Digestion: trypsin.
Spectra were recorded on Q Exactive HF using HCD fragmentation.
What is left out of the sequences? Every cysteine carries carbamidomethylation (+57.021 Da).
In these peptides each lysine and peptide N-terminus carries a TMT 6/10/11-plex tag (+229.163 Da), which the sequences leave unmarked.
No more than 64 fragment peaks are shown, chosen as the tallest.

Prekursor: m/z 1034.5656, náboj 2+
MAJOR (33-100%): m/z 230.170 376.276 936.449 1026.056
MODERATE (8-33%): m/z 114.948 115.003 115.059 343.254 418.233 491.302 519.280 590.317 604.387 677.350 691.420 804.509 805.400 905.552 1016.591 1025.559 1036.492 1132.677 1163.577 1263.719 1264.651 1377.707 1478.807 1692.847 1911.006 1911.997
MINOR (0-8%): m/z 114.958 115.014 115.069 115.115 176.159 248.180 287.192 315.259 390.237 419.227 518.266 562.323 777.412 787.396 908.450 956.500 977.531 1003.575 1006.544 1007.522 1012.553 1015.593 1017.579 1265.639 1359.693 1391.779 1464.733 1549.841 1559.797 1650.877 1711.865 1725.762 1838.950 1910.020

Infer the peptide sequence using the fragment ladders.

At charge 2+, a precursor m/z of 1034.5656 gives a neutral mass of 2067.117 Da.

For the y series, read from the C-terminus and start from water plus a proton (19.018):
y1 376.276: +357.258 = K(+229.16)
y2 491.302: +115.026 = D
y3 604.387: +113.085 = L/I
y4 691.420: +87.033 = S
y5 804.509: +113.089 = L/I
y6 905.552: +101.043 = T
y8 1132.677: +227.125 = tentatively A + R, or L/I + N, or Q + V, order unknown
y9 1263.719: +131.042 = M
y10 1391.779: +128.060 = Q
y11 1478.807: +87.028 = S
y12 1549.841: +71.034 = A
MH+ exceeds the last y ion by 518.28, corresponding to a gap (residues unknown)

For the b series, read from the N-terminus and start from a proton (1.007):
b1 287.192: +286.185 = G with the terminal +229.16
b2 418.233: +131.041 = M
b3 519.280: +101.047 = T
b4 590.317: +71.037 = A
b5 677.350: +87.033 = S
b6 805.400: +128.050 = Q
b7 936.449: +131.049 = M
b9 1163.577: +227.128 = tentatively A + R, or L/I + N, or Q + V, order unknown
b11 1377.707: +214.130 = tentatively L/I + T, order unknown
b12 1464.733: +87.026 = S
b14 1692.847: +228.114 = tentatively D + L/I, or E + V, order unknown
Gap from the last b ion to MH+ - H2O: 357.27 = K(+229.16)

Putting the steps together: GMTASQM[227.128 Da]TLSLDK. This is not a full sequence. Leu and Ile weigh the same, so both are written L.

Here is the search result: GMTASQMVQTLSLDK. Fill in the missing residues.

The gap of 227.128 is VQ, calculated 227.127.
Whole peptide: calculated 2067.111 Da, measured 2067.117.

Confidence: secure, 99%
Peak identities:
376.276: y1
230.170: intact tag
936.449: b7
1026.056: precursor-NH3++
691.420: y4
805.400: b6
590.317: b4
491.302: y2
1025.559: precursor-H2O++
905.552: y6
1692.847: b14
519.280: b3
677.350: b5
1132.677: y8
1163.577: b9
418.233: b2
804.509: y5
604.387: y3
1263.719: y9
1377.707: b11
1478.807: y11
1016.591: y7-NH3
287.192: b1
1391.779: y10
390.237: a2
1549.841: y12
908.450: a7
1464.733: b12
1359.693: b11-H2O
777.412: a6
787.396: b6-H2O
562.323: a4
1015.593: y7-H2O